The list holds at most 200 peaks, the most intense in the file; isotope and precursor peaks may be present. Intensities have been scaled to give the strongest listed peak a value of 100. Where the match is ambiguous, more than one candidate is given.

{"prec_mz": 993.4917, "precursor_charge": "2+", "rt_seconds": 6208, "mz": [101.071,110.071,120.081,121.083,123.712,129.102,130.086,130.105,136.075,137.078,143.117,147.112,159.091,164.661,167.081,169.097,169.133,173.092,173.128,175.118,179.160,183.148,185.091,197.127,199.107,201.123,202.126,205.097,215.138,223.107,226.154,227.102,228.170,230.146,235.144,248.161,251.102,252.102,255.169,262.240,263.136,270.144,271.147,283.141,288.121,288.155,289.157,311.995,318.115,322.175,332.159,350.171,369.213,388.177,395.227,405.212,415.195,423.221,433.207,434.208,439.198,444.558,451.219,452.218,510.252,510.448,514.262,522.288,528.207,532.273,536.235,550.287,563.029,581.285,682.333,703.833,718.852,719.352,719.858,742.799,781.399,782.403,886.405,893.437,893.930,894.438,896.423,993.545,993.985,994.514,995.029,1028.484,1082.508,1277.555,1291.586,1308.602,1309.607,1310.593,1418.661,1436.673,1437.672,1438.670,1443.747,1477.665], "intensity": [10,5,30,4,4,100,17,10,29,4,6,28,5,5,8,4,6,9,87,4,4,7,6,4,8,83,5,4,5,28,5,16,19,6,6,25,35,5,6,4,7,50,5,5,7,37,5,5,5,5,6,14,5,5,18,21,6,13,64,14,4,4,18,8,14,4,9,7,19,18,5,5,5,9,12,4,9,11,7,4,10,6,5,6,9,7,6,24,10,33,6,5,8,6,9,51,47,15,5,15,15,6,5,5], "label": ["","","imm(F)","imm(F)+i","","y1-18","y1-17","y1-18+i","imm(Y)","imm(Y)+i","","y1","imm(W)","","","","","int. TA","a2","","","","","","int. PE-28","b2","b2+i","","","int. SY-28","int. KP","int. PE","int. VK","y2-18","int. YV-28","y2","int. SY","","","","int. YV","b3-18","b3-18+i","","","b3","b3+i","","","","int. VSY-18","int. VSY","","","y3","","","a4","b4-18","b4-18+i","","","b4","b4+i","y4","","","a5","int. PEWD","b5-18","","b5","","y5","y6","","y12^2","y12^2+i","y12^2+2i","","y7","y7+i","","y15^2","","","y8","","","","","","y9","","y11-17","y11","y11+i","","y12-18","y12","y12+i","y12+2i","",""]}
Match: TVSYVKPEWDVTADFTK
Confidence: 0.99
Precursor error: -4.7 ppm
Share of listed intensity explained: 77%
Backbone bonds with an ion: 14 of 16
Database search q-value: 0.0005
Neutral mass: 1984.969 Da
Order not fixed by the main ion series: T1-V2, P7-E8

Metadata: The protease used was trypsin. The instrument in this experiment was Q Exactive; ions were fragmented by HCD.